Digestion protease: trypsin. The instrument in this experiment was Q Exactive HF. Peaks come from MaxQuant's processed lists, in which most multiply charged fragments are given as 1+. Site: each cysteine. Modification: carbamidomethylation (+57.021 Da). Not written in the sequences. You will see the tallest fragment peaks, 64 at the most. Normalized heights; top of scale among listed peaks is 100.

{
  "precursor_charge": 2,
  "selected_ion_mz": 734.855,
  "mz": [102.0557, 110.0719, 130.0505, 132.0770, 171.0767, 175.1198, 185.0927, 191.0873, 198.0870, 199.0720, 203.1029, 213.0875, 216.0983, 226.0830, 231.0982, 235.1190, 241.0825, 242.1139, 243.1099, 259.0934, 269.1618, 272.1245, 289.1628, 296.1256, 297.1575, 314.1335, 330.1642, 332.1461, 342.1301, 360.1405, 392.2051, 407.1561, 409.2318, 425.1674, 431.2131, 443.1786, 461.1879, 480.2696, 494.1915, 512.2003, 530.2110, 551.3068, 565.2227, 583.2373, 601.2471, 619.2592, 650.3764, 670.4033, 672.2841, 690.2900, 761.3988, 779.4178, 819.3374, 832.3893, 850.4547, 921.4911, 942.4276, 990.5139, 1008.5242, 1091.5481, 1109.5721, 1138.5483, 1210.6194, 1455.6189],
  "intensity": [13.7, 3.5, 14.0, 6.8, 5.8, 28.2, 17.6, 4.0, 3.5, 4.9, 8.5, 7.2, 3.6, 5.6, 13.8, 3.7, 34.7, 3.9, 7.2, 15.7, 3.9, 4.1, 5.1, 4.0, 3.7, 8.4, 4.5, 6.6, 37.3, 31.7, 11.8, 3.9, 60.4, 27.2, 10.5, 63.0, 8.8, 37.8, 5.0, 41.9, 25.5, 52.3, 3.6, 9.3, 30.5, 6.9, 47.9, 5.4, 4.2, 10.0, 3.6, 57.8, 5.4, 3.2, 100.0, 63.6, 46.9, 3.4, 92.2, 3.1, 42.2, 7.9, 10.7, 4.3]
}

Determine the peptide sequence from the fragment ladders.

Precursor: m/z 734.855; charge: 2+; neutral mass: 1467.695 Da.

y-ion series, C-terminus onward, starting at 19.018 (water plus a proton):
y1 175.1198: +156.1020 = R
y3 409.2318: +234.1120 = a gap, perhaps A + Y, or F + S, or H + P
y4 480.2696: +71.0378 = A
y5 551.3068: +71.0372 = A
y6 650.3764: +99.0696 = V
y7 779.4178: +129.0414 = E
y8 850.4547: +71.0369 = A
y9 921.4911: +71.0364 = A
y10 1008.5242: +87.0331 = S
y11 1109.5721: +101.0479 = T
y12 1210.6194: +101.0473 = T
Delta (MH+ - last y): 258.08 = possibly E + E

Reading the b ions from the N-terminus, with a proton (1.007) as the start:
b1 130.0505: +129.0432 = possibly E
b2 259.0934: +129.0429 = E
b3 360.1405: +101.0471 = T
b4 461.1879: +101.0474 = T
b6 619.2592: +158.0713 = a gap, perhaps A + S, or G + T
b7 690.2900: +71.0308 = A
b8 819.3374: +129.0474 = E

Together the steps give [129.0432]ETTSAAEVAA[234.1120]R, with each open stretch written as its mass.

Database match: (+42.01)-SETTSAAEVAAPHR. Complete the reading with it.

129.0432 = (+42.01)-S (calculated 129.043)
234.1120 = PH (calculated 234.112)
Total: 1467.695 Da calculated, 1467.695 Da from the precursor.

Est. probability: 0.99
Peak annotations: 850.4547 y8 | 1008.5242 y10 | 921.4911 y9 | 443.1786 b4-H2O | 409.2318 y3 | 779.4178 y7 | 551.3068 y5 | 650.3764 y6 | 1109.5721 y11 | 480.2696 y4 | 342.1301 b3-H2O | 241.0825 b2-H2O | 360.1405 b3 | 601.2471 b6-H2O | 175.1198 y1 | 530.2110 b5-H2O | 185.0927 internal TT-H2O | 259.0934 b2 | 130.0505 b1 | 231.0982 a2 | 102.0557 a1 | 392.2051 y3-NH3 | 1210.6194 y12 | 690.2900 b7 | 461.1879 b4 | 203.1029 internal TT | 619.2592 b6 | 332.1461 a3 | 819.3374 b8 | 672.2841 b7-H2O | 272.1245 internal AAE | 235.1190 internal PH | 110.0719 H immonium | 990.5139 y10-H2O